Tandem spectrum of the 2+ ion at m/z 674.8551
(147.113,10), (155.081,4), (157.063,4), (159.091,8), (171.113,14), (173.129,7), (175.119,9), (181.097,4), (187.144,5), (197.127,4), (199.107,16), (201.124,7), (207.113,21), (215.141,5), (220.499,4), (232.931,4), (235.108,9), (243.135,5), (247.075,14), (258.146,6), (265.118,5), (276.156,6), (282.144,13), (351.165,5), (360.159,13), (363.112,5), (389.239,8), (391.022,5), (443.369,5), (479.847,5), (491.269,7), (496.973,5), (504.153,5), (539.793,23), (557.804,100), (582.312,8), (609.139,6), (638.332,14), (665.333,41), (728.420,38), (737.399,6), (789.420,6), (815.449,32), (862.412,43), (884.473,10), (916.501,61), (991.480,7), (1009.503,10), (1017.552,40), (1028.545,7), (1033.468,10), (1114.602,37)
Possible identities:
1. YAPTTSPLEIEK: firm
PTMs: none; Elemental formula: C61H97N13O21; Theoretical neutral mass: 1347.6922 Da; Precursor mass error: +2.6 ppm; Share of listed intensity explained: 56%; Cleavages seen: 8 of 11; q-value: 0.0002; Observed mass: 1347.696 Da; Order not shown by the fragments: Y1-A2, P7-E9
Peak annotations: 147.11 = y1 | 171.11 = int PT-CO | 181.10 = int PT-H2O | 199.11 = int PT | 207.11 = a2 | 215.14 = int LE-CO | 235.11 = b2 | 243.14 = int LE | 258.15 = y2-H2O | 276.16 = y2 | 389.24 = y3 | 557.80 = y10^2+ | 582.31 = int PLEIE | 728.42 = y6 | 815.45 = y7 | 916.50 = y8 | 1017.55 = y9 | 1114.60 = y10

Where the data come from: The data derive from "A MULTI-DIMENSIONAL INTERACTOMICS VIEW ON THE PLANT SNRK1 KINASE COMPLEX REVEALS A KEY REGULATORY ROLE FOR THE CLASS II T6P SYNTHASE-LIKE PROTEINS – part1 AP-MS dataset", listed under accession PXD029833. The sample derives from Arabidopsis thaliana. Enzymatic digestion was performed using trypsin.